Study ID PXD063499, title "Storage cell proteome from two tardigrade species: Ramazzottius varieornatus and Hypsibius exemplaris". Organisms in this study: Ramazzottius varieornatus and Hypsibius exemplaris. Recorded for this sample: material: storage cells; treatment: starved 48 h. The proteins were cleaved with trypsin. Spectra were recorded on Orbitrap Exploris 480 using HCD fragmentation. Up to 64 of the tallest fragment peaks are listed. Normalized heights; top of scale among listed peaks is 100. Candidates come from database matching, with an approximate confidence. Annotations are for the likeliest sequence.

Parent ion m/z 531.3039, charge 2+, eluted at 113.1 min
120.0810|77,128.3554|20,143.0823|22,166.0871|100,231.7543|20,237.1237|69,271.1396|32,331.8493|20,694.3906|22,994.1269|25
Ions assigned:
y1 +F 166.09
y2 +A 237.12
b2 +AA 143.08
b3 +Q 271.14
b7-H2O 694.39
Imm-F 120.08
Candidate: AAQLLNTIAF
Match probability: 85%
Competing matches: none found
Mods: none
Theoretical neutral mass: 1060.5917 Da
Precursor mass error: +1.5 ppm
Matched intensity: 79%
Bonds covered: 4 of 9
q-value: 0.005
Observed mass: 1060.593 Da
Cleavage: one end was not made by the enzyme